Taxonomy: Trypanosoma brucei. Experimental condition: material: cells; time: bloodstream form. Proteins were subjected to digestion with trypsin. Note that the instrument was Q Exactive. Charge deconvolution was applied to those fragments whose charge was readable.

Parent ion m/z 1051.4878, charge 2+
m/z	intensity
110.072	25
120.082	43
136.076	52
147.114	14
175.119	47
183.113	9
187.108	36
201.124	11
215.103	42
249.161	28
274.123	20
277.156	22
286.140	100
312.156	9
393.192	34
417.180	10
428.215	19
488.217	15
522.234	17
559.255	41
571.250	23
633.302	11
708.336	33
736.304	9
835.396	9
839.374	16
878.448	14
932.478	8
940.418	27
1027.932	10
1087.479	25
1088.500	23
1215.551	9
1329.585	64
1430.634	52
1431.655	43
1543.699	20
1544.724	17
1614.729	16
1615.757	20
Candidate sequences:
1. DVAMAALTNQFTMSVESMR: 0.99
Formula: C87H144N24O30S3
Theoretical neutral mass: 2100.9642 Da
Intensity explained: 58%
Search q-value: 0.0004
Order taken from the database: D1-V2, Q10-F11, S14-V15, S17-M18
Explained peaks: y1+ (175.119); y3+ (393.192); y4+ (522.234); y6+ (708.336); y7+ (839.374); y8+ (940.418); y10+ (1215.551); y11+ (1329.585); y12+ (1430.634); b2+ (215.103); b3+ (286.140); b4+ (417.180); b5+ (488.217); b6+ (559.255); a2+ (187.108); int AMA (274.123); imm(F) (120.082)